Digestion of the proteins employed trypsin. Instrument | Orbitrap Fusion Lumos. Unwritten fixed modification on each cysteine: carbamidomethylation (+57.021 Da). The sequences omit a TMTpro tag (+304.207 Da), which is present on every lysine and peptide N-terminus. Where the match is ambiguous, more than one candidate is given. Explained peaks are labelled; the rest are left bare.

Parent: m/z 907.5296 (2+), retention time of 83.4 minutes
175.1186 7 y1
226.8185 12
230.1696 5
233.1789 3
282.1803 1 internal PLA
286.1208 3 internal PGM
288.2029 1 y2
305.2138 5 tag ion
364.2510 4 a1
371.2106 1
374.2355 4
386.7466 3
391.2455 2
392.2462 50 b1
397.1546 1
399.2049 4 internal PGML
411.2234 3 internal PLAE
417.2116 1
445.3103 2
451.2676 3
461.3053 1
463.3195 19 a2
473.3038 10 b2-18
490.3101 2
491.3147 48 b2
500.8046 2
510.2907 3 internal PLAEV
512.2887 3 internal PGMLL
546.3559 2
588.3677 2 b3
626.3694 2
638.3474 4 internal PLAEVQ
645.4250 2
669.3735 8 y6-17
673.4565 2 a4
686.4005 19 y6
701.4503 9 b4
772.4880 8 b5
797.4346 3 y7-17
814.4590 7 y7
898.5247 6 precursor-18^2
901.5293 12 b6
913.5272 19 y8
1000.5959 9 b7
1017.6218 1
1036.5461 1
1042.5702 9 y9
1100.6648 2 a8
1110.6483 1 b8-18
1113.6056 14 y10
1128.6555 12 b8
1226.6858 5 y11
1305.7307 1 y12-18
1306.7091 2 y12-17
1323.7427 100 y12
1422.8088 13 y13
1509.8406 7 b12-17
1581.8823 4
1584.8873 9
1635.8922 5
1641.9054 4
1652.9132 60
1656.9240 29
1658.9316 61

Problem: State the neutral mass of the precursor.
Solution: 1813.045 Da, found by subtracting 1.00728 from the m/z and multiplying the difference by 2.

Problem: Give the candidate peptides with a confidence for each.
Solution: SVPLAEVQPGMLLR
Posterior probability: 0.99
Other possibilities: -

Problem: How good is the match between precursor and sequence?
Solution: Error -0.5 ppm vs. calculated m/z 907.5301.

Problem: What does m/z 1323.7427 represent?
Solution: Ion: y12. m/z: 1323.7427. Corresponds to the last 12 residues (PLAEVQPGMLLR), charge 1+.

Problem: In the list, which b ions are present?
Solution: b1, b2, b3, b4, b5, b6, b7 and b8.

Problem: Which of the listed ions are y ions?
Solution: y1, y2, y6, y7, y8, y9, y10, y11, y12 and y13.